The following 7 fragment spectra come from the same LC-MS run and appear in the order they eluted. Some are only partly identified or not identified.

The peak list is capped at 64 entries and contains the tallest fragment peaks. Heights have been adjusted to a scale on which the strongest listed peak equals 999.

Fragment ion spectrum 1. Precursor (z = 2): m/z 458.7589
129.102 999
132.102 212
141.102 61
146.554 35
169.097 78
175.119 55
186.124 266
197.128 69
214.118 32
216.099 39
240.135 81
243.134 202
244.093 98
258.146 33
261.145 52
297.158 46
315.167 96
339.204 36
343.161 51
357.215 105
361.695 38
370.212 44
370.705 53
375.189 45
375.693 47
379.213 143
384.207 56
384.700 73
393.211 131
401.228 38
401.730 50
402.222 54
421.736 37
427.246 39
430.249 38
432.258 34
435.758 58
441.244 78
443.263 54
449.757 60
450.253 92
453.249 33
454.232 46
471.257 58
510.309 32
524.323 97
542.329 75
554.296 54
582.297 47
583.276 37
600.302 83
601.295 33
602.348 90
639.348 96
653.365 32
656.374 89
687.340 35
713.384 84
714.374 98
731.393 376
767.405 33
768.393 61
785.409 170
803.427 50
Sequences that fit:
1. GKEKVNEL 0.95
Modifications: none
Organism: Bos taurus
Residues whose order the peaks leave open: none
Peak assignments: y6 = 731.393 | b2 = 186.124 | y1 = 132.102 | y2-18 = 243.134 | b7 = 785.409 | b7^2+ = 393.211 | internal EKV = 357.215 | y6-17 = 714.374 | internal NE = 244.093 | b5-18 = 524.323 | b6-17 = 639.348 | b3 = 315.167 | y5 = 602.348 | b6 = 656.374 | y6-18 = 713.384 | internal KE-18 = 240.135 | b2-17 = 169.097 | b5 = 542.329 | b7-17^2+ = 384.700 | b7-17 = 768.393 | parent-18^2+ = 449.757 | internal EKVN = 471.257 | b7-18^2+ = 384.207 | b4 = 443.263 | y2 = 261.145 | internal VNE = 343.161 | b3-18 = 297.158 | y3 = 375.189 | internal NE-28 = 216.099 | y7^2+ = 430.249 | y7-17^2+ = 421.736 | internal EKV-18 = 339.204 | internal KE = 258.146 | b7-18 = 767.405 | internal VN = 214.118

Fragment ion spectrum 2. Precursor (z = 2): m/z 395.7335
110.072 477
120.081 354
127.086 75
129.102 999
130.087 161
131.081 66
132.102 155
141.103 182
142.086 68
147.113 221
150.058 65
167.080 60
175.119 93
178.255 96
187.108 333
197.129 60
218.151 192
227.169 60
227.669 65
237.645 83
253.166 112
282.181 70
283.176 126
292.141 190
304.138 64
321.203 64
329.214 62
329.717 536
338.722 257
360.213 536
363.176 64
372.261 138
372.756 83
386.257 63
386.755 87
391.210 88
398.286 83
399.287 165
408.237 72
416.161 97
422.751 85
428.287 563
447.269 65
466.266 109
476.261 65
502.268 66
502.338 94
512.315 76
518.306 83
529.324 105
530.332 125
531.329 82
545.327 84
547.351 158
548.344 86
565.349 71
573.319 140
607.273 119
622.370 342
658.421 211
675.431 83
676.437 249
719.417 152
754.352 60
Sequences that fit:
1. APGHPLAK 0.95
Modifications: none
Organism: Homo sapiens
Residues whose order the peaks leave open: P5-L6
Peak assignments: y1-18 = 129.102 | y4 = 428.287 | y7^2+ = 360.213 | immonium H = 110.072 | y6 = 622.370 | y1 = 147.113 | y2 = 218.151 | internal PGH = 292.141 | a2 = 141.103 | y1-17 = 130.087 | y7 = 719.417 | b6 = 573.319 | y5^2+ = 283.176 | y5 = 565.349 | internal PLA = 282.181 | b4 = 363.176

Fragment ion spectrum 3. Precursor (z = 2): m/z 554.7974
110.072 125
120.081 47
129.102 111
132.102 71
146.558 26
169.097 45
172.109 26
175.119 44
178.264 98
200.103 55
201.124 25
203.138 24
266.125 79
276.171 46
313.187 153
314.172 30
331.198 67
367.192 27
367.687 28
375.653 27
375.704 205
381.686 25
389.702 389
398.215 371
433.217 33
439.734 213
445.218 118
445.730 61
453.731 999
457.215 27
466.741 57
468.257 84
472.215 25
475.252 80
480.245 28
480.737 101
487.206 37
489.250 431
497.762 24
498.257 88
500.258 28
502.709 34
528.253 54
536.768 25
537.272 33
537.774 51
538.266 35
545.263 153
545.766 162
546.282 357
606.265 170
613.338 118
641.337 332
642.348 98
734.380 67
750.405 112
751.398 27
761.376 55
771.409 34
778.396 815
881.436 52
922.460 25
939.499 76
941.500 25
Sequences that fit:
1. NGERAIHQAL 0.95
Modifications: none
Organism: Homo sapiens
Residues whose order the peaks leave open: N1-R4
Peak assignments: b8^2+ = 453.731 | b7 = 778.396 | b9^2+ = 489.250 | b7^2+ = 389.702 | parent-17^2+ = 546.282 | b6 = 641.337 | y3-18 = 313.187 | immonium H = 110.072 | b8-17^2+ = 445.218 | a7 = 750.405 | b9-17^2+ = 480.737 | y4 = 468.257 | internal HQ = 266.125 | y1 = 132.102 | y3 = 331.198 | b7-17 = 761.376 | internal QA = 200.103 | b5 = 528.253 | y3-17 = 314.172 | a5 = 500.258 | b9-18^2+ = 480.245 | b4 = 457.215 | internal QA-28 = 172.109 | y2 = 203.138

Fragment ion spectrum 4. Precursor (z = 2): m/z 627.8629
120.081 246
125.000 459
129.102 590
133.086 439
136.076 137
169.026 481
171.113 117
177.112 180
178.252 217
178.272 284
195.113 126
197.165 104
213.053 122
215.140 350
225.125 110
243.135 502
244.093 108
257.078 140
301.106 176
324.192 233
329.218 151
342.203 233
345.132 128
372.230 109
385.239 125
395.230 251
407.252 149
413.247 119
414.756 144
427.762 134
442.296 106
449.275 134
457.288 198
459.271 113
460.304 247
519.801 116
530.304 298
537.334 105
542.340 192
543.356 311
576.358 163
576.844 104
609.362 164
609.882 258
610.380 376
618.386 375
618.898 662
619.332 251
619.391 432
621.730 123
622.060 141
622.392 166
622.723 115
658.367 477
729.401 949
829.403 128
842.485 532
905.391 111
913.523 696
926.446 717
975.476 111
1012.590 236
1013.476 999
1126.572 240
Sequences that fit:
1. ELVALAQAVNAR 0.99
Modifications: none
Organism: Homo sapiens
Residues whose order the peaks leave open: E1-L2, V9-R12
Peak assignments: y7 = 729.401 | y9 = 913.523 | y8 = 842.485 | b2 = 243.135 | y6 = 658.367 | a2 = 215.140 | y5 = 530.304 | b4-18 = 395.230 | y10 = 1012.590 | b3 = 342.203 | b3-18 = 324.192 | y4 = 459.271 | b2-18 = 225.125

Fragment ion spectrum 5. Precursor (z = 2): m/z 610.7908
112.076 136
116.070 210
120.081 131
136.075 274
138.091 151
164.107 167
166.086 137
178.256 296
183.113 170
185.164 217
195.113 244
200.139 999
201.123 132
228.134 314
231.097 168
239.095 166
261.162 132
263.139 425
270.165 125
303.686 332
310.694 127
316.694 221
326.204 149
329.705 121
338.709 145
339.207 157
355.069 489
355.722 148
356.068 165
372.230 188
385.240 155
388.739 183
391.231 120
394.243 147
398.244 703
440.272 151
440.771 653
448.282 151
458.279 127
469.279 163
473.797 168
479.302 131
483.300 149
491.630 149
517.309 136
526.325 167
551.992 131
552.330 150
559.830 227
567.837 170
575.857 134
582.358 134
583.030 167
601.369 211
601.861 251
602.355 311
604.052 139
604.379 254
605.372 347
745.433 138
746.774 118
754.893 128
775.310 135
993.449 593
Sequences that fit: no confident match

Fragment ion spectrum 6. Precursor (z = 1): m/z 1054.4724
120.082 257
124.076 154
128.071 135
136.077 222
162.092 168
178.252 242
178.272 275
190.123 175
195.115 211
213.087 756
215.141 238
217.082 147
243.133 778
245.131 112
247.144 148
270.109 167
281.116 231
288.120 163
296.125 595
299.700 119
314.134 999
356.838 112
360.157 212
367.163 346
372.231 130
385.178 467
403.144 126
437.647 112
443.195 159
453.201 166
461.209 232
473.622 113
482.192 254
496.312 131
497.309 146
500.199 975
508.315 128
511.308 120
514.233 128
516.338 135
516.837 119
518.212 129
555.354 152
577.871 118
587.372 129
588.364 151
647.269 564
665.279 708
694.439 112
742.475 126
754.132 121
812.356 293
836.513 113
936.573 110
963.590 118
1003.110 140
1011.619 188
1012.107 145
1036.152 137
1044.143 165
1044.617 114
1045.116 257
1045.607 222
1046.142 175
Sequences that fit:
1. IEFPDTADF 0.85
2. another sequence or form 0.15
Modifications: none
Organism: Homo sapiens
Residues whose order the peaks leave open: I1-E2, P4-D5, T6-A7, D8-F9
Peak assignments: internal PDT = 314.134 | internal PDTAD = 500.199 | b2 = 243.133 | y6 = 665.279 | internal PDT-18 = 296.125 | y6-18 = 647.269 | y7 = 812.356 | immonium F = 120.082 | a2 = 215.141 | internal FPDT = 461.209 | y2 = 281.116 | internal FPD = 360.157 | internal DTA-18 = 270.109 | y4 = 453.201 | internal DTA = 288.120

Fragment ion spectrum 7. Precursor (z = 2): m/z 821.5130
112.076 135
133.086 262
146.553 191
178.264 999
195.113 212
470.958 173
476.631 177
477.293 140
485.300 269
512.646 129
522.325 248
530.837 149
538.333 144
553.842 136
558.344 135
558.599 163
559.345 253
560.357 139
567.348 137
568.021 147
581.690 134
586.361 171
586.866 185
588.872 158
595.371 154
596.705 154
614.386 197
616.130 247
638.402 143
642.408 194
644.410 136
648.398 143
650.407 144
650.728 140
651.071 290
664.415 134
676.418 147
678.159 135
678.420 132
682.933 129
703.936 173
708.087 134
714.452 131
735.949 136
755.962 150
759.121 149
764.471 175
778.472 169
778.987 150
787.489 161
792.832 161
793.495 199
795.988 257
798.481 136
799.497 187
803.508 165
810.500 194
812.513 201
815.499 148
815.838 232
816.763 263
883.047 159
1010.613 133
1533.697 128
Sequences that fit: no reliable match

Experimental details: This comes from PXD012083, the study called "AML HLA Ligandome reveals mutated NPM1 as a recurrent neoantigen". Source organism: Homo sapiens. Recorded for this sample: clinical group: acute myeloid leukemia; extract: HLA-bound peptides (immunoprecipitation). The peptides were measured without protease digestion. Acquired with HCD fragmentation.